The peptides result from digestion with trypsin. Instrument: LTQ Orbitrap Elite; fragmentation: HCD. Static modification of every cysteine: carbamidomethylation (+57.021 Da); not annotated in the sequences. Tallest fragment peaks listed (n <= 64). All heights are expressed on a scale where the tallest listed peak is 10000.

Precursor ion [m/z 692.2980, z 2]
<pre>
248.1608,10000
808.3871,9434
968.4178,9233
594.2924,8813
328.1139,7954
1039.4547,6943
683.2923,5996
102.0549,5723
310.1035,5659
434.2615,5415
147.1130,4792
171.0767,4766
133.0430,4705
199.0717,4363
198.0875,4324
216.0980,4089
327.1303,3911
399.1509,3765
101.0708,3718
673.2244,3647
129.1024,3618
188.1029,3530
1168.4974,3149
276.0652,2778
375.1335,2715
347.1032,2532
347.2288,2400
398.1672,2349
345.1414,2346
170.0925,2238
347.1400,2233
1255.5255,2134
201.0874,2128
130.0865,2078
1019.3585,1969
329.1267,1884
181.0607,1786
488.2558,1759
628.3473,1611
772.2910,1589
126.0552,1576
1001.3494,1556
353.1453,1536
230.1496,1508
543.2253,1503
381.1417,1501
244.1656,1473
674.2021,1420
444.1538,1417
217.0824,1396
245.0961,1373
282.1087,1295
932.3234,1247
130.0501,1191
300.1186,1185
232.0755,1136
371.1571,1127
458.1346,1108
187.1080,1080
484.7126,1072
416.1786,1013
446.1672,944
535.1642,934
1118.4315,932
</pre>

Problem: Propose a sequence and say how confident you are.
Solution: QSEACDVCSVTK (confident)

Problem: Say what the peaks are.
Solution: 147.1130 = y1, 248.1608 = y2, 347.2288 = y3, 434.2615 = y4, 594.2924 = y5, 808.3871 = y7, 968.4178 = y8, 484.7126 = y8^2+, 1039.4547 = y9, 1168.4974 = y10, 1255.5255 = y11, 216.0980 = b2, 345.1414 = b3, 416.1786 = b4, 129.1024 = y1-H2O, 130.0865 = y1-NH3, 230.1496 = y2-H2O, 198.0875 = b2-H2O, 199.0717 = b2-NH3, 327.1303 = b3-H2O, 328.1139 = b3-NH3, 398.1672 = b4-H2O, 399.1509 = b4-NH3, 673.2244 = b6-H2O, 674.2021 = b6-NH3, 772.2910 = b7-H2O, 932.3234 = b8-H2O, 1019.3585 = b9-H2O, 1118.4315 = b10-H2O, 101.0708 = a1, 188.1029 = a2, 683.2923 = precursor-H2O^2+, 187.1080 = SV internal, 201.0874 = EA internal, 217.0824 = SE internal, 232.0755 = AC internal, 276.0652 = CD internal, 329.1267 = VCS-H2O internal, 347.1032 = ACD internal, 347.1400 = VCS internal, 375.1335 = CDV internal, 446.1672 = ACDV internal, 535.1642 = CDVC internal, 102.0549 = imm E, 133.0430 = imm C(cam)